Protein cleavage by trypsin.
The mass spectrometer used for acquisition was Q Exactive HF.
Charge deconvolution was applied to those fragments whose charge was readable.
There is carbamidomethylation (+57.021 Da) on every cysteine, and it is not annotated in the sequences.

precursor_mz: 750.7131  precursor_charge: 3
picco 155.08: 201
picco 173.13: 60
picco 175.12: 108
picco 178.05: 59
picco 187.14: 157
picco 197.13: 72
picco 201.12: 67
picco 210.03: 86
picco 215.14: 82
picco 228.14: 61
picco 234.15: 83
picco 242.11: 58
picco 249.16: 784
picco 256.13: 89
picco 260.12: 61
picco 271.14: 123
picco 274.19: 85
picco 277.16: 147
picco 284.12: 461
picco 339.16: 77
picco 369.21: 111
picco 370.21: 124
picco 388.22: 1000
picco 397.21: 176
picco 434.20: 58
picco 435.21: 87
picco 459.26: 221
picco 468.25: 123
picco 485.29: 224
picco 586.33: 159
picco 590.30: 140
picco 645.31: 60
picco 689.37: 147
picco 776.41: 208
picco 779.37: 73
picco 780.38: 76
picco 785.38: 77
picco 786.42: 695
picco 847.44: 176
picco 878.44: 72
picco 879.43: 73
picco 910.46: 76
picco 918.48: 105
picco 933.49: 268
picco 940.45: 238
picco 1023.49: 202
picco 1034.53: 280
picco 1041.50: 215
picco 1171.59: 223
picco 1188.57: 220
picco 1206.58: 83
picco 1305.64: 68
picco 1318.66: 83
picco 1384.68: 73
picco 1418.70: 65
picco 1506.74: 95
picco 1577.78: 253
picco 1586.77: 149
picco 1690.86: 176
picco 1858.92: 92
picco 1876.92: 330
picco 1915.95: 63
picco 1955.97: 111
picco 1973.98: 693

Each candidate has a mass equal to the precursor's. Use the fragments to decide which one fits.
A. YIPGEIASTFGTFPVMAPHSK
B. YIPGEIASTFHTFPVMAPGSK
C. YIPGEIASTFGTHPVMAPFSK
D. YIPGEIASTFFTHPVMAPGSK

B

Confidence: firm
Ions assigned:
y2 234.15
y4 388.22
y5 459.26
y6 590.30
y7 689.37
y8 786.42
y9 933.49
y10 1034.53
y11 1171.59
y12 1318.66
y14 1506.74
y15 1577.78
y16 1690.86
y17++ 910.46
y18 1876.92
y19 1973.98
b2 277.16
y4-H2O 370.21
y15-H2O++ 780.38
y18-H2O 1858.92
y19-H2O 1955.97
a2 249.16
internal-PG 155.08
internal-PV 197.13
internal-PGS 242.11
internal-PGE 284.12
internal-IPGE 397.21
internal-PGEIA 468.25